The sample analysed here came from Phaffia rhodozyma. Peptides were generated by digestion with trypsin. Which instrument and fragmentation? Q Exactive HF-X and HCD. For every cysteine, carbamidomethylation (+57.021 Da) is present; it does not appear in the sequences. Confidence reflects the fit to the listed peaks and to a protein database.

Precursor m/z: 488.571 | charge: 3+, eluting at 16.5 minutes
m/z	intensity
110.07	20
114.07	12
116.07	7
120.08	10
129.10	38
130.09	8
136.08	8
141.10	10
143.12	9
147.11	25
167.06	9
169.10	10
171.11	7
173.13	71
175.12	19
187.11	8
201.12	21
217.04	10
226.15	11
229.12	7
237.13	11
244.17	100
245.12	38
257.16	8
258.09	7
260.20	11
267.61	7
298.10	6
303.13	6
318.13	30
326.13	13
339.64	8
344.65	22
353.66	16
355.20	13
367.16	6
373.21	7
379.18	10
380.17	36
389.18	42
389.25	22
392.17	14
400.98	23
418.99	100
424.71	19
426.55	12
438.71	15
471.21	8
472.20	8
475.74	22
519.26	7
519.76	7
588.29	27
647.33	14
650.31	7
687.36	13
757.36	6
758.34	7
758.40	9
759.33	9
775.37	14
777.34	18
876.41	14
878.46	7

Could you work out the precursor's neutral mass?
1462.691 Da, where the mass equals 3 times (m/z − 1.00728).

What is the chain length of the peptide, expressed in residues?
The peptide has 13 residues.

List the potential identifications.
VHCHATAVVPCGR
Posterior probability: 0.99
Other contenders: -

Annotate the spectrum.
* 175.12 = y1
* 392.17 = y3
* 245.12 = y4++
* 588.29 = y5
* 687.36 = y6
* 758.40 = y7
* 237.13 = b2
* 267.61 = b4++
* 303.13 = b5++
* 353.66 = b6++
* 777.34 = b7
* 389.18 = b7++
* 876.41 = b8
* 438.71 = b8++
* 471.21 = y4-H2O
* 472.20 = y4-NH3
* 344.65 = b6-H2O++
* 759.33 = b7-H2O
* 380.17 = b7-H2O++
* 110.07 = immonium H

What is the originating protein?
Casein kinase II subunit beta (A0A0F7SF38), residues 130 to 142.

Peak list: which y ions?
y1, y3, y4, y5, y6 and y7.

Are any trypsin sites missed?
The peptide contains none.